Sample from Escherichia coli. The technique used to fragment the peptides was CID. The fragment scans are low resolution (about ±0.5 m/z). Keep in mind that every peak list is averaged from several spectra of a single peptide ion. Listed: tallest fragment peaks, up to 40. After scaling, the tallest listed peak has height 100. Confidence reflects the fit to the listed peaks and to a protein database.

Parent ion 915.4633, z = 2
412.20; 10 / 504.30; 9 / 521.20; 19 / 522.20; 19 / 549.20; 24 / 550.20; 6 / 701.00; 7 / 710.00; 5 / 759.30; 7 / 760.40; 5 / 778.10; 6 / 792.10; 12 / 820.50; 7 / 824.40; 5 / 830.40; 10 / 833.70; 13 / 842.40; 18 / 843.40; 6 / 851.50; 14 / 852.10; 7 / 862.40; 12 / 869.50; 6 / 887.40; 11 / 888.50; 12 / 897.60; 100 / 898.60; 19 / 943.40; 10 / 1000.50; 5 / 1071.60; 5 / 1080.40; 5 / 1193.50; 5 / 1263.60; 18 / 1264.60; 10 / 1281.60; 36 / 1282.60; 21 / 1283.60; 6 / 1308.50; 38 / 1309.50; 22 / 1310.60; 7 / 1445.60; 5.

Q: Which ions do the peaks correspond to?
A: y4 (522.20); y7 (887.40); y8 (1000.50); y9 (1071.60); y11 (1281.60); y12++ (710.00); b3 (412.20); b4 (549.20); b6 (759.30); b7 (830.40); b8 (943.40); b9 (1080.40); b10 (1193.50); b11 (1308.50); b12 (1445.60); b13++ (792.10); b14++ (842.40); y4-H2O (504.30); y7-H2O (869.50); y11-H2O (1263.60); y12-H2O++ (701.00); a4 (521.20); b4 isotope (550.20); y11 isotope (1282.60); b11 isotope (1309.50)

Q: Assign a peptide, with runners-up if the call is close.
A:
1. Q[-17.0265]YHHPLAIHLDHHTK	99%

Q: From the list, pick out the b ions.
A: b3, b4, b6, b7, b8, b9, b10, b11, b12, b13 and b14.

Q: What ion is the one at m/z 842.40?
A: The peak at m/z 842.40 is the ion b14++, which here means the first 14 residues (QYHHPLAIHLDHHT), charge 2+.

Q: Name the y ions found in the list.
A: y4, y7, y8, y9, y11 and y12.

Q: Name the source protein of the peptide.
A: D-tagatose-1,6-bisphosphate aldolase subunit GatY (gatY, P0C8J6), residues 72 to 86.